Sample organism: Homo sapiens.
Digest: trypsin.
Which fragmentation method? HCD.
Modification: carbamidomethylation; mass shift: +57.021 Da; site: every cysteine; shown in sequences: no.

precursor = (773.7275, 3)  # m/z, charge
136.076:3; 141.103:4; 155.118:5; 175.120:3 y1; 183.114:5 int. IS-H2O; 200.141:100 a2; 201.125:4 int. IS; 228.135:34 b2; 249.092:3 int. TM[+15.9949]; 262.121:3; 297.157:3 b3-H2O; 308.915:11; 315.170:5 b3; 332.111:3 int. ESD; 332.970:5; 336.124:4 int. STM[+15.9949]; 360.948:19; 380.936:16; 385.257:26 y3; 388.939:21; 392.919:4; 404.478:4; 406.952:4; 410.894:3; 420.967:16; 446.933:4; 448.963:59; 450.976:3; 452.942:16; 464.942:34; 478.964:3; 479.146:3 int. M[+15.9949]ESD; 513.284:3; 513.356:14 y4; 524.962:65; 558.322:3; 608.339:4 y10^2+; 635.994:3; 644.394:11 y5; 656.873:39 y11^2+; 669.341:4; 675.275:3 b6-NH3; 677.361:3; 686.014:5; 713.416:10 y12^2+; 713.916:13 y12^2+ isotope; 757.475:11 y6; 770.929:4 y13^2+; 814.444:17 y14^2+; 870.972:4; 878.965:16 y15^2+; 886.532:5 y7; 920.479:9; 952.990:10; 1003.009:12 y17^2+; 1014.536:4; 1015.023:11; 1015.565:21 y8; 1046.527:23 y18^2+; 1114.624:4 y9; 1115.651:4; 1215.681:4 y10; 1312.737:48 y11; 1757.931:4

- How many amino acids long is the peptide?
  20 residues.

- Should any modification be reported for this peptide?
  Yes, the peptide carries oxidation on M5.

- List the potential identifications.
  NISTM[+15.9949]ESDLPTVEELMKPIR - confident, 99%

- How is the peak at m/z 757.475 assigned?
  The ion y6 gives the peak at m/z 757.475; it corresponds to the last 6 residues (LMKPIR), charge 1+.

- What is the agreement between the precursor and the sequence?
  The error is +4.7 ppm relative to the theoretical m/z of 773.7239.

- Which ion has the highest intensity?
  The peak at m/z 200.141 is assigned to a2, which represents the first 2 residues (NI), charge 1+, minus CO.